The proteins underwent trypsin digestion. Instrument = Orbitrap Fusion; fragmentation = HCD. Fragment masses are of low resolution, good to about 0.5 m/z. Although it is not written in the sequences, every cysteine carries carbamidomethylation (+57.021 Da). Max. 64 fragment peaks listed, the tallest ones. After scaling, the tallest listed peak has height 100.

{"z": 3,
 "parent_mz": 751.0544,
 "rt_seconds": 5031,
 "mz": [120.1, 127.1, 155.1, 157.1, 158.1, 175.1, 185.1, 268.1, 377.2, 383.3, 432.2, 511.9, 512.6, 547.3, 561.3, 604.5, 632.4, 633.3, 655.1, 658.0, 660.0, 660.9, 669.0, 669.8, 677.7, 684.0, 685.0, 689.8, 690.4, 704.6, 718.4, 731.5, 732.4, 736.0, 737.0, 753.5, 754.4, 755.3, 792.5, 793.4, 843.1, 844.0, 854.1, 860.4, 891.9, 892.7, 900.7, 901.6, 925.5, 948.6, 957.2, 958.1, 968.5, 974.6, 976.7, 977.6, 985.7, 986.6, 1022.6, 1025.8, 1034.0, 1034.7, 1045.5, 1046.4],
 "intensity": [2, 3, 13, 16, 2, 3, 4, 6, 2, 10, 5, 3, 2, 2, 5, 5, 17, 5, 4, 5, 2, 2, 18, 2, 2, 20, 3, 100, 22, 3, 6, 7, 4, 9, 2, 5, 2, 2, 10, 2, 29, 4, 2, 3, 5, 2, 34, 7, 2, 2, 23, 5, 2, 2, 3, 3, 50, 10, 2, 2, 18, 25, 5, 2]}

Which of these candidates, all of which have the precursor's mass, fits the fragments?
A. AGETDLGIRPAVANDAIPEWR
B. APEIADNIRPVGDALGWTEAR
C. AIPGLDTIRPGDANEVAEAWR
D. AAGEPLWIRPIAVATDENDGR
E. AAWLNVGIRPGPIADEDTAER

The answer is C, AIPGLDTIRPGDANEVAEAWR. Matching b and y ions: 2 for A, 2 for B, 18 for C, 2 for D and 3 for E.

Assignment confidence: confident, 99%
Matched peaks:
- 689.8: y19³⁺
- 985.7: y18²⁺
- 900.7: y16²⁺
- 843.1: y15²⁺
- 1034.7: b10
- 957.2: y17²⁺
- 684.0: y19-H2O³⁺
- 1034.0: y19²⁺
- 632.4: y5
- 157.1: a2 or y1-H2O
- 792.5: y14²⁺
- 736.0: y13²⁺
- 731.5: y6
- 561.3: y4
- 432.2: y3
- 658.0: y12²⁺
- 1045.5: y9
- 633.3: y5 isotope
- 185.1: b2
- 732.4: y6 isotope
- 175.1: y1
- 860.4: y7
- 974.6: y8
- 1046.4: y9 isotope